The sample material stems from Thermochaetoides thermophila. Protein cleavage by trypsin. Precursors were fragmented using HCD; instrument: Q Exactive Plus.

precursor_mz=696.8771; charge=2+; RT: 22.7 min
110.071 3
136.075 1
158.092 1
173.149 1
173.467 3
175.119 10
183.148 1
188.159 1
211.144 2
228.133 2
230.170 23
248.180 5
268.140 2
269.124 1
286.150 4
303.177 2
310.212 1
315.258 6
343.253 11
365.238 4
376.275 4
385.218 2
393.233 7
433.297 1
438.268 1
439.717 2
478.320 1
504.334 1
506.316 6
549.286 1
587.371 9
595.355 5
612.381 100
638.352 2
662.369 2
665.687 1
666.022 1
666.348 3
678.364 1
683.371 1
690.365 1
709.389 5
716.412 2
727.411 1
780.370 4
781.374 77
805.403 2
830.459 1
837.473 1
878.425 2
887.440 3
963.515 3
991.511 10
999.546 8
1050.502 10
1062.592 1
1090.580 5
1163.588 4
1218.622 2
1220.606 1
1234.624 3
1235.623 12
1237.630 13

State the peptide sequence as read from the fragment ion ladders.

Neutral precursor mass: 1391.740 Da, from m/z 696.8771 at charge 2+.

y-ion series, C-terminus onward, starting at 19.018 (water plus a proton):
y1 175.119: +156.101 = R
y2 303.177: +128.058 = Q
y? 612.381: +309.204 = a gap that this step does not resolve
y? 727.411: +115.030 = D
y? 887.440: +160.029 = C(+57.02)
y? 1050.502: +163.062 = Y
Delta (MH+ - last y): 342.24 = L/I with the terminal +229.16

b series (read from the N-terminus; start 1.007, a proton):
b1 343.253: +342.246 = L/I with the terminal +229.16
b2 506.316: +163.063 = Y
b3 666.348: +160.032 = C(+57.02)
b4 781.374: +115.026 = D
b5 878.425: +97.051 = P
b6 991.511: +113.086 = L/I
b7 1090.580: +99.069 = V
Step from the final b ion to the whole peptide (MH+ - H2O): 284.16 = a gap, perhaps Q + R

This spectrum was matched to (+229.16)-LYC(+57.02)DPLVQR, which has a computed mass of 1391.743 Da. The masses do not tell L from I, so that choice is not read from the ladders.

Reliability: very strong, 99%
Peak labels: 136.075 (Imm-Y), 158.092 (y1-NH3), 175.119 (y1), 183.148 (PL-CO internal), 211.144 (PL internal), 228.133 (VQ internal), 230.170 (whole tag), 286.150 (y2-NH3), 303.177 (y2), 310.212 (PLV internal), 315.258 (a1), 343.253 (b1), 385.218 (y3-NH3), 438.268 (PLVQ internal), 478.320 (a2), 506.316 (b2), 595.355 (y5-NH3), 612.381 (y5), 638.352 (a3), 666.348 (b3), 727.411 (y6), 781.374 (b4), 878.425 (b5), 887.440 (y7), 963.515 (a6), 991.511 (b6), 1050.502 (y8), 1090.580 (b7)
Likely co-fragmented peptide: (+229.16)-YPWEPNK(+229.16)/2 at m/z 696.39, with 376.275 (y1), 587.371 (y3), 716.412 (y4), 805.403 (b4), 999.546 (y6)